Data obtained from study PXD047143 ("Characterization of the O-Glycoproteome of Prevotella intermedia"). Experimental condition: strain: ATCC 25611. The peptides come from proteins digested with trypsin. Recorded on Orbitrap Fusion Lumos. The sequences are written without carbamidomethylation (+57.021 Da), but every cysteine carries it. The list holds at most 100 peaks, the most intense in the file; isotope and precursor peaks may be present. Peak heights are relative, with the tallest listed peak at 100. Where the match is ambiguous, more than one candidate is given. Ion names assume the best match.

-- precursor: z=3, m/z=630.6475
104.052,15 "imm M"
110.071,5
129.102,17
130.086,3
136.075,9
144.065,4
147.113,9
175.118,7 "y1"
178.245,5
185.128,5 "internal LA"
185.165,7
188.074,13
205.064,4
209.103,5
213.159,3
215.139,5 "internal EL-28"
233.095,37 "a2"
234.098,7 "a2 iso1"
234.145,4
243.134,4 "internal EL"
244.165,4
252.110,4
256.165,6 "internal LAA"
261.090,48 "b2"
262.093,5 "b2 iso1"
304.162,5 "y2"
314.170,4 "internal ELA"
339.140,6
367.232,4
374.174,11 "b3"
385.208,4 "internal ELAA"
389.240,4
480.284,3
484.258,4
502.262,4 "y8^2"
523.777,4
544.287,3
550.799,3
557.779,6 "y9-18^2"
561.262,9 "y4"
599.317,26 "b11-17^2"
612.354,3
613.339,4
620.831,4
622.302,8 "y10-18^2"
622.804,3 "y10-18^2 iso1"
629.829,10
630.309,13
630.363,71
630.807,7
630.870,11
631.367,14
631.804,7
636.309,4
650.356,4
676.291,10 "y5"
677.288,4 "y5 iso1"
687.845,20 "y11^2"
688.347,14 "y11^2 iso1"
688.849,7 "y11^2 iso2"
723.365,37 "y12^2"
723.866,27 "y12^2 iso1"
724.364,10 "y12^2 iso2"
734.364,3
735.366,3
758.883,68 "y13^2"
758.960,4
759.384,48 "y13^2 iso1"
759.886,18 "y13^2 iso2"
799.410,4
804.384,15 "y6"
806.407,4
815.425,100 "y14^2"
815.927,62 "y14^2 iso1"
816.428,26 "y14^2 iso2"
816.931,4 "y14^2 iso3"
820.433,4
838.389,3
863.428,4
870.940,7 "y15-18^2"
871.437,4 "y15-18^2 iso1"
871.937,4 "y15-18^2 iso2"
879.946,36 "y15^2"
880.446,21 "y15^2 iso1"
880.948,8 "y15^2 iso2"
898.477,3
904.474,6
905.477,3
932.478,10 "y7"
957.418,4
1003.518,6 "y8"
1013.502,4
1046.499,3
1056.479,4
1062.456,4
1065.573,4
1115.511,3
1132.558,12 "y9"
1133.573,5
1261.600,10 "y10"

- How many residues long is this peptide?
  It has 16 residues.

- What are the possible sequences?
  MELAALEQ[Deamidated]AKKDQEER
Confidence: confident, 99%
Also possible: none